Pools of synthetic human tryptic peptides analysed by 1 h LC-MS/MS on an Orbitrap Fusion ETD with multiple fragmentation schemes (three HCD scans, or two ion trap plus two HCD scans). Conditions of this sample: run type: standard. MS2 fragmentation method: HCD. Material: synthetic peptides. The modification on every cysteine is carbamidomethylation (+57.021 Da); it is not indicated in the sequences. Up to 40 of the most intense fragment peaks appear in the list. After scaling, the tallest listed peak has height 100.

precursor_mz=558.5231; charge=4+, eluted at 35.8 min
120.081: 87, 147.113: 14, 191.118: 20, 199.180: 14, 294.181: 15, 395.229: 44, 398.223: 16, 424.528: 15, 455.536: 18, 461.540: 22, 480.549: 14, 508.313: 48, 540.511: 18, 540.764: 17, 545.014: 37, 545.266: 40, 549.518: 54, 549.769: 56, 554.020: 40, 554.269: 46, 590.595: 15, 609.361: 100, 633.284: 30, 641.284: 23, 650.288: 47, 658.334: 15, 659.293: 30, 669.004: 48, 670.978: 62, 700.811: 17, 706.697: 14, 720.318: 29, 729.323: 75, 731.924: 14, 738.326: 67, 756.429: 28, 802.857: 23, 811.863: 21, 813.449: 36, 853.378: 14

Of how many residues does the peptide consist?
Peptide length = 19 residues.

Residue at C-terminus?
Lysine (K)

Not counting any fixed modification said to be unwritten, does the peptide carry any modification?
None.

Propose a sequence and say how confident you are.
EEHHESIRDPSTGFTLTFK - firm

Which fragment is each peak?
120.081 -> imm. F, 147.113 -> y1, 294.181 -> y2, 395.229 -> y3, 398.223 -> y7-H2O++, 508.313 -> y4, 554.020 -> precursor-H2O++++, 554.269 -> precursor-NH3++++, 609.361 -> y5, 650.288 -> b11-H2O++, 658.334 -> y17+++, 659.293 -> b11++, 700.811 -> b12-H2O++, 729.323 -> b13-H2O++, 738.326 -> b13++, 756.429 -> y6, 802.857 -> b14-H2O++, 811.863 -> b14++, 813.449 -> y7, 853.378 -> b15-H2O++

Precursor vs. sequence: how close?
The deviation from the calculated m/z of 558.5236 is -1.0 ppm.

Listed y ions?
y1, y2, y3, y4, y5, y6, y7 and y17.